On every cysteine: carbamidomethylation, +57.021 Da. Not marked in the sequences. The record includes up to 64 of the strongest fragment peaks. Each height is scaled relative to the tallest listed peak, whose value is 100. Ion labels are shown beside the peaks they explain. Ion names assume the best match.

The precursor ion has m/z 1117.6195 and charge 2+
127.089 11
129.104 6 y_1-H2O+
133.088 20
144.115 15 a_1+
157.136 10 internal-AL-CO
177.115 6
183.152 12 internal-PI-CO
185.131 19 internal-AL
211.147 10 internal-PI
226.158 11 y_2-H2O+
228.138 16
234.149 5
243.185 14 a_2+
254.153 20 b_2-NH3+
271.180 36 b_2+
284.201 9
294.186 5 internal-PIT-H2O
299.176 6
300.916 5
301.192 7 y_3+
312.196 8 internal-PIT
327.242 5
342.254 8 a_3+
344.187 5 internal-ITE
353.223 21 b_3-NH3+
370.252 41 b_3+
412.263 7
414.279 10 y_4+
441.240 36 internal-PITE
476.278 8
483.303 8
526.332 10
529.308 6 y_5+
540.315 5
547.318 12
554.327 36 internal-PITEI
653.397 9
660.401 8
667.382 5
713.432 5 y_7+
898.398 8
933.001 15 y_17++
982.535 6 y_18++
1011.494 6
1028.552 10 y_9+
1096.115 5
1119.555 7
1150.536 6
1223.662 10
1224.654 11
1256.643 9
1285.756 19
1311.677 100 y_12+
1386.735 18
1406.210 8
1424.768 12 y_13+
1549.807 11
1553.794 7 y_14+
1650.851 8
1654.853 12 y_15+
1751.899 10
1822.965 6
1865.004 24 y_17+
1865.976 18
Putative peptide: K[Carbamyl]VVPITEIPADWEALDIGPK, 65%; [Carbamyl]-KVVPITEIPADWEALDIGPK, 20%
Too few site-determining ions to place the modification firmly.
Protein: Phosphoglycerate kinase (pgk, A0A1D2KJJ8); Location: 279-298; Measured neutral mass: 2233.224 Da

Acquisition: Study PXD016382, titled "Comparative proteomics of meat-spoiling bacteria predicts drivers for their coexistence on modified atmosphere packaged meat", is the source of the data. The sample: material: bacterial cells; medium: meat simulation medium; time: exponential growth phase. Digestion enzyme: trypsin. MS2 spectra: HCD, acquired on Q Exactive HF-X.